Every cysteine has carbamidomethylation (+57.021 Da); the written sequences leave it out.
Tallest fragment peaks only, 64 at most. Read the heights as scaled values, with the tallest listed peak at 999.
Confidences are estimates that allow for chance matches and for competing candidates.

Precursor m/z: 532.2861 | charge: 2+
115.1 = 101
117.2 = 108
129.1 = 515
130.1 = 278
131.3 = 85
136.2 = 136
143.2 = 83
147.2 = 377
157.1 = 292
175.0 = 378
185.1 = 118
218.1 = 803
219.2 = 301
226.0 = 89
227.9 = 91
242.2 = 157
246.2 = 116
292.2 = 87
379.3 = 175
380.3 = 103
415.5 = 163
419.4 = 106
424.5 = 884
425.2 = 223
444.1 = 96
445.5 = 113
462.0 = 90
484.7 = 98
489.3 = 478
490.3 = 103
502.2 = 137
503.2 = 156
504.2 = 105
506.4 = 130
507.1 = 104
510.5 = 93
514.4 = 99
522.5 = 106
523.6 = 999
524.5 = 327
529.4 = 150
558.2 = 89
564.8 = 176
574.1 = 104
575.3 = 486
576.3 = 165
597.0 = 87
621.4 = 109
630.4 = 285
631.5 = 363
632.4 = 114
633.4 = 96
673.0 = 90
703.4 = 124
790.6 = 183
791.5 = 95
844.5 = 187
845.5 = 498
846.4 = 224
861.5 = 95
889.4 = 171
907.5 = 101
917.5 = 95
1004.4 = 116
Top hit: RFGVDQSVR 0.99
Molecular formula: C45H74N16O14; Monoisotopic mass: 1062.5570 Da; Mass error: +0.6 ppm; Residues the ladder does not order: F2-D5, Q6-V8
Peak labels: 523.6: parent-H2O(2+); 129.1: a1; 575.3: b5; 489.3: y4; 175.0: y1; 157.1: y1-H2O; 889.4: b8; 576.3: b5 13C; 703.4: y6 or b6; 490.3: y4 13C; 907.5: y8; 558.2: b5-NH3

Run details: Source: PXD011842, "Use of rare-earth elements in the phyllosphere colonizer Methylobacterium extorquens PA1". This sample is of Methylorubrum extorquens PA1 origin. Experimental condition: strain: PA1; material: bacterial cells; setting: in planta (Arabidopsis thaliana phyllosphere). Enzyme used for proteolysis: trypsin. Spectra were acquired by HCD fragmentation; the instrument was Orbitrap Fusion. Fragments were measured at unit resolution, so match them within 0.5 m/z.